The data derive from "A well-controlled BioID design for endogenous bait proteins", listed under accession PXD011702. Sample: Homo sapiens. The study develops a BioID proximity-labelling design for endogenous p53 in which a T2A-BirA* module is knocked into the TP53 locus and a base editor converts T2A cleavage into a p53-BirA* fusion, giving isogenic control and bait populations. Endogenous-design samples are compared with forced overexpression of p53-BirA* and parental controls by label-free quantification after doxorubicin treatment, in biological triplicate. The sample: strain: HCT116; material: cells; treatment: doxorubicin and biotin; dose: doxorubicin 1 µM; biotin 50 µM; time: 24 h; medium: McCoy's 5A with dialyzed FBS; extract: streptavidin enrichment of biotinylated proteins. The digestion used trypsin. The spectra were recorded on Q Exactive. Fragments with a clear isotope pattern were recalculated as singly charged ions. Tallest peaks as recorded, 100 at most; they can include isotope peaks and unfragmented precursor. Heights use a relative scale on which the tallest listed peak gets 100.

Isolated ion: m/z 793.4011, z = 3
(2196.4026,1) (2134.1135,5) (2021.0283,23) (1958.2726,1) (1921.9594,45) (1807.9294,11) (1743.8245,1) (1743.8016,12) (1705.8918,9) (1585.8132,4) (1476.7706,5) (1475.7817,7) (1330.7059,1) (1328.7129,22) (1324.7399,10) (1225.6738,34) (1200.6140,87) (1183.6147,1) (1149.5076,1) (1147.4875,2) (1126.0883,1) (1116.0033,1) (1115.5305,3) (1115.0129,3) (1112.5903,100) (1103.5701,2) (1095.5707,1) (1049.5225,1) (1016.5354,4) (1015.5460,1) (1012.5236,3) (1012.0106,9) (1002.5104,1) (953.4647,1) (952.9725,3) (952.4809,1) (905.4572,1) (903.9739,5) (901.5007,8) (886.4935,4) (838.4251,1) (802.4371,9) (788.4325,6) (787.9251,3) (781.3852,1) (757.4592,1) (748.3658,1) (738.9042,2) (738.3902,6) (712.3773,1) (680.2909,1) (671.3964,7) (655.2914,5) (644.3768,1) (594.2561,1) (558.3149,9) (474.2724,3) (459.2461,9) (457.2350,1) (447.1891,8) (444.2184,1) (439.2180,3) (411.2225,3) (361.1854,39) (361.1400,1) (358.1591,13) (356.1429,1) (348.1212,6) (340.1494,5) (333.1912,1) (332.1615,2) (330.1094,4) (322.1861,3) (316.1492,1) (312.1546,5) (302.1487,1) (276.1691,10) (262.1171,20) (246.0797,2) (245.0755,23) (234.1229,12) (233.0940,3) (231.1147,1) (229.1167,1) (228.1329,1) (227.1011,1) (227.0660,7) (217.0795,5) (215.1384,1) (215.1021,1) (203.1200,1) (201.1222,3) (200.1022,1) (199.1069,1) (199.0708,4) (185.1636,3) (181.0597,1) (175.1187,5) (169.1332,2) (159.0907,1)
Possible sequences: {"EDIVDTMVFKPSDVMLVHFR": "99%"}
Modified residues: none
Molecular formula: C107H168N26O31S2
Calculated mass: 2377.1810 Da
Precursor error: +0.2 ppm
Matched intensity: 53%
Cleavages seen: 18 of 19
From protein: Ataxin-2-like protein (ATXN2L, Q8WWM7)
Residues: 177-196
Taxon: Homo sapiens
Neutral mass: 2377.181 Da
Order not fixed by the main ion series: E1-D2
Peaks accounted for:
- 175.1187: y1
- 201.1222: DI-CO internal
- 203.1200: MV-CO internal
- 215.1021: VD internal
- 217.0795: a2
- 227.0660: b2-H2O
- 229.1167: DI internal
- 231.1147: MV internal
- 233.0940: TM internal
- 245.0755: b2
- 246.0797: b2 iso1
- 276.1691: FK internal
- 316.1492: VDT internal
- 322.1861: y2
- 330.1094: DTM-H2O internal
- 332.1615: TMV internal
- 340.1494: b3-H2O
- 348.1212: DTM internal
- 358.1591: b3
- 439.2180: b4-H2O
- 447.1891: VDTM internal
- 457.2350: b4
- 459.2461: y3
- 558.3149: y4
- 655.2914: b6-H2O
- 671.3964: y5
- 738.3902: y12++
- 787.9251: y13++
- 802.4371: y6
- 901.5007: y7
- 903.9739: y15++
- 952.4809: y16-H2O++
- 952.9725: y16-NH3++
- 1002.5104: y17-NH3++
- 1016.5354: y8
- 1103.5701: y9
- 1200.6140: y10
- 1328.7129: y11
- 1475.7817: y12
- 1705.8918: y14
- 1921.9594: y16
- 2021.0283: y17
- 2134.1135: y18